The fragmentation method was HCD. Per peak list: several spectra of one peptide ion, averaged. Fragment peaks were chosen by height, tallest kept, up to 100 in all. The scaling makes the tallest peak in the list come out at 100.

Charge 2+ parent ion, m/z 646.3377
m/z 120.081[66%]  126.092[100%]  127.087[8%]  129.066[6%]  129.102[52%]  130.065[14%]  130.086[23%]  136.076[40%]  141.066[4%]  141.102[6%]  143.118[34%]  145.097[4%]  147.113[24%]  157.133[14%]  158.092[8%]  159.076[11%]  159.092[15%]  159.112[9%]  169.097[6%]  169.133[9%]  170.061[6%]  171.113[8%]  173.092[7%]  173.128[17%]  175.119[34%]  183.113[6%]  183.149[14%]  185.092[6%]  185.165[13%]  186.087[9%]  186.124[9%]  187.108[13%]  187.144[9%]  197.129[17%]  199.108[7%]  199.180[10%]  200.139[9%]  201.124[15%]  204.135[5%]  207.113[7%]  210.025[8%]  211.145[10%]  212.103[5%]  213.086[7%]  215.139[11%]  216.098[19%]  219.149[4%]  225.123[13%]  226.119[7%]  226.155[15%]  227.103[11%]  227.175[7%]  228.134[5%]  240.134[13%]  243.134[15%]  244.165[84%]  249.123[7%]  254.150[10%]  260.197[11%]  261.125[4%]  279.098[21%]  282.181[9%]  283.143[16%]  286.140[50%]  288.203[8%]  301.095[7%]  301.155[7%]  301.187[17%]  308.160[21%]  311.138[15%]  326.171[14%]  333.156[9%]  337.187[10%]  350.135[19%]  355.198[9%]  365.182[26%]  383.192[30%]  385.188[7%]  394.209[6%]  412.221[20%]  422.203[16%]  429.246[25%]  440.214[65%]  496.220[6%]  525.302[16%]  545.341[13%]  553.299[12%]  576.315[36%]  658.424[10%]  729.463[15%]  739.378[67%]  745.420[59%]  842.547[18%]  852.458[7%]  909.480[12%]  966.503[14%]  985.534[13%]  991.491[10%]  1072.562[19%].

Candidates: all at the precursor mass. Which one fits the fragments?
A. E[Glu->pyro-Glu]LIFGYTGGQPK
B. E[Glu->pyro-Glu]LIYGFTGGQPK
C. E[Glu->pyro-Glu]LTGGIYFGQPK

E[Glu->pyro-Glu]LTGGIYFGQPK, option C. Totals of matched b and y ions: 4 for A, 4 for B and 13 for C.

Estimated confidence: 99%
Labelled peaks:
* 244.165 = y2
* 739.378 = y6
* 120.081 = immonium F
* 440.214 = b5
* 129.102 = y1-H2O
* 136.076 = immonium Y
* 576.315 = y5
* 383.192 = b4
* 365.182 = b4-H2O
* 429.246 = y4
* 147.113 = y1
* 130.086 = y1-NH3
* 308.160 = b3-H2O
* 412.221 = y4-NH3
* 216.098 = TGG internal
* 197.129 = a2
* 525.302 = a6
* 422.203 = b5-H2O
* 283.143 = GQP internal
* 226.155 = y2-H2O
* 326.171 = b3
* 966.503 = y9
* 225.123 = b2
* 553.299 = b6
* 909.480 = y8
* 355.198 = y3-NH3
* 333.156 = FGQ internal
* 852.458 = y7
* 207.113 = b2-H2O
* 496.220 = YFGQ internal
* 228.134 = GGI internal